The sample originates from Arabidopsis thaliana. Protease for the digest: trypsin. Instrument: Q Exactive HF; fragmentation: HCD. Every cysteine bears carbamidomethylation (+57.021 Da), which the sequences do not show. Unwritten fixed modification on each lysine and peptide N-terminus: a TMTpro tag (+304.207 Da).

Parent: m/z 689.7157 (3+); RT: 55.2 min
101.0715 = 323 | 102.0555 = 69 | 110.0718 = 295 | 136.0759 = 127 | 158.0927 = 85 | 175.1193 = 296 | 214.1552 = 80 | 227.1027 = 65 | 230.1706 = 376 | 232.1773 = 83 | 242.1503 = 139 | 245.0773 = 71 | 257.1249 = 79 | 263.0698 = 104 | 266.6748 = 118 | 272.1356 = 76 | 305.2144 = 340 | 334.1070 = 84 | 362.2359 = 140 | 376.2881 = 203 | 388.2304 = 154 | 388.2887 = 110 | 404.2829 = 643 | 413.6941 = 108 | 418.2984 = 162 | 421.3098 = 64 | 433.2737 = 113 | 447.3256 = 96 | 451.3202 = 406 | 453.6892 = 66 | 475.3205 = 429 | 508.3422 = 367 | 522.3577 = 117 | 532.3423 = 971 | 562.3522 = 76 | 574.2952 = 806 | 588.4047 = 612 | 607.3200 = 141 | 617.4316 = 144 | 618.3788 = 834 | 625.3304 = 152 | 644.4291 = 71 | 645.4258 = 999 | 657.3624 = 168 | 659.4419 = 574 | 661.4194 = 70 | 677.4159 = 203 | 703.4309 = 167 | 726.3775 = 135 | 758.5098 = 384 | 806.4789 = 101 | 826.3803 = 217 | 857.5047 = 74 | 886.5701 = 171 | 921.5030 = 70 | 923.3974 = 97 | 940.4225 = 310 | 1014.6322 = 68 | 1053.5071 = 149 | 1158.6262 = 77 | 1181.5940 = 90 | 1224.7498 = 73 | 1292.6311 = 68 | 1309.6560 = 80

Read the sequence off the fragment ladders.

The precursor sits at m/z 689.7157 with charge 3+, so the neutral mass is 2066.125 Da.

Here is the y series, read from the C-terminus and starting from water plus a proton (19.018):
y1 175.1193: +156.1015 = R
y3 388.2304: +213.1111 = tentatively G + R, or N + V, order unknown
y(n) 574.2952: +186.0648 = tentatively W, or A + D, or E + G, order unknown
y(n) 826.3803: +252.0851 = tentatively D + H, order unknown
y(n) 940.4225: +114.0422 = N
y(n) 1053.5071: +113.0846 = L/I
How far from the last y ion to MH+? 1013.63 = an open gap

Reading the b ions from the N-terminus, with a proton (1.007) as the start:
b1 404.2829: +403.2756 = V with the terminal +304.21
b2 532.3423: +128.0594 = Q
b3 645.4258: +113.0835 = L/I
b4 758.5098: +113.0840 = L/I
b5 886.5701: +128.0603 = Q
b6 1014.6322: +128.0621 = Q

Putting the steps together: VQLLQQLN(252.0851 Da)(186.0648 Da)(213.1111 Da)R. This is not a full sequence. L stands for leucine or isoleucine, which have the same mass.

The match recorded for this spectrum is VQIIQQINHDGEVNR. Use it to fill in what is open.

252.0851 Da is HD, whose residues add up to 252.086.
186.0648 Da is GE, whose residues add up to 186.064.
213.1111 Da is VN, whose residues add up to 213.111.
The whole peptide comes to 2066.119 Da, against 2066.125 measured.

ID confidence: 0.99
Labelled peaks: b3 = 645.4258, b2 = 532.3423, y5 = 574.2952, b1 = 404.2829, b4 = 758.5098, whole tag = 305.2144, imm. Q = 101.0715, y8 = 940.4225, y1 = 175.1193, imm. H = 110.0718, y7 = 826.3803, a1 = 376.2881, b5 = 886.5701, y3 = 388.2304, y9 = 1053.5071, a3 = 617.4316, internal QI = 242.1503, y7^2 = 413.6941, y8-NH3 = 923.3974, y1-NH3 = 158.0927, internal QI-CO = 214.1552, internal QQ = 257.1249, y2-NH3 = 272.1356, imm. E = 102.0555, b6 = 1014.6322